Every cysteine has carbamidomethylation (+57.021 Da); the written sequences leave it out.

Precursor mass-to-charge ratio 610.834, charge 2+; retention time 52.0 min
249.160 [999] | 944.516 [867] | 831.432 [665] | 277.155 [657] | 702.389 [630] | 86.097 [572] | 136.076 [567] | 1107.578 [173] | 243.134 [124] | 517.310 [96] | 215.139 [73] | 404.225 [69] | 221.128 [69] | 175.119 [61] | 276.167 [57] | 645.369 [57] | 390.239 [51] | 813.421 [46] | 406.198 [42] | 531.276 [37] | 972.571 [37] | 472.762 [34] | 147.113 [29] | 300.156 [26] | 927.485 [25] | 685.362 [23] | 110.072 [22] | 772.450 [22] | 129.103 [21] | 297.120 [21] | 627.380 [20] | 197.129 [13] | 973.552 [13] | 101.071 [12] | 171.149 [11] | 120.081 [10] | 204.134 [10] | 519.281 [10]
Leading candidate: IYLEGQLQTR
Confidence: 85%
Close rivals: IYIEGQLQTR - 15%
The I/L forms fit the peaks equally well.
Modifications: none
Calculated monoisotopic mass: 1219.6561 Da
Explained intensity: 95%
Bonds covered: 9 of 9
Measured neutral mass: 1219.653 Da
Matched peaks for the leading candidate: 175.119 is y1, 276.167 is y2, 404.225 is y3, 517.310 is y4, 645.369 is y5, 702.389 is y6, 831.432 is y7, 944.516 is y8, 472.762 is y8++, 1107.578 is y9, 277.155 is b2, 390.239 is b3, 519.281 is b4, 685.362 is y6-NH3, 813.421 is y7-H2O, 927.485 is b8-H2O, 249.160 is a2, 215.139 is int. LE-CO, 243.134 is int. LE, 300.156 is int. LEG, 406.198 is int. YLE, 86.097 is immonium L/I, 101.071 is immonium Q, 136.076 is immonium Y

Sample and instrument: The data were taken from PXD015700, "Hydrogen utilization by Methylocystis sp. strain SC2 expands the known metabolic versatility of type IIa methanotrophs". Source species: Methylocystis hydrogenophila. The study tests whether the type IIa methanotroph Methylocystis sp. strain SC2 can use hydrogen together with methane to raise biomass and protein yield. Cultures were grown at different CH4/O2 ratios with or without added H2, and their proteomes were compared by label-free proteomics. Sample details: strain: SC2; material: cells. The sample was digested using trypsin. Instrument | Q Exactive.